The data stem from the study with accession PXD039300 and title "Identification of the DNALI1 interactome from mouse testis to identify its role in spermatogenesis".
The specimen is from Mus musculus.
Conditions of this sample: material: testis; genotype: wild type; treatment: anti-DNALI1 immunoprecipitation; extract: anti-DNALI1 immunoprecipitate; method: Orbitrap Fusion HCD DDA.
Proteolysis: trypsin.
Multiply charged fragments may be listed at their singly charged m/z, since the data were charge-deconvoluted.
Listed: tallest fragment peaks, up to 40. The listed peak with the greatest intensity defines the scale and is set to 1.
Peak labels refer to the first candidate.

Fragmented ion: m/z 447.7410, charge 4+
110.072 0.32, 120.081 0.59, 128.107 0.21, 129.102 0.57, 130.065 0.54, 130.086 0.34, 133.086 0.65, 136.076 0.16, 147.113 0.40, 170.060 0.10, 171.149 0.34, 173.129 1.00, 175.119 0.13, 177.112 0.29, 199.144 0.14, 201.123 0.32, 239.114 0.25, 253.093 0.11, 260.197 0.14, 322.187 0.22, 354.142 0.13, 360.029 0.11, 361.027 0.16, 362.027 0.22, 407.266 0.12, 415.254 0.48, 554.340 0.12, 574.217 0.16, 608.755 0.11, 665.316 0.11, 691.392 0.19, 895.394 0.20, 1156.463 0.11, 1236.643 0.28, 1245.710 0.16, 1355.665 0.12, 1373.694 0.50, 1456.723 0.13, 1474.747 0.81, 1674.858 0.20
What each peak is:
147.113 → y1
260.197 → y2
407.266 → y3
691.392 → y5
1236.643 → y10
1373.694 → y11
1474.747 → y12
1674.858 → y14
201.123 → b2
415.254 → b4
129.102 → y1-H2O
130.086 → y1-NH3
1456.723 → y12-H2O
173.129 → a2
239.114 → internal-TH
253.093 → internal-HD
354.142 → internal-THD
110.072 → imm(H)
120.081 → imm(F)
Putative peptide: ISITHDTSKNHFFLK, probability 99%
Mods: none; Theoretical neutral mass: 1786.9366 Da; Mass error: -1.0 ppm; Explained intensity: 61%; Bonds covered: 9 of 14; Neutral mass: 1786.935 Da; Residues the ladder does not order: D6-N10, H11-F12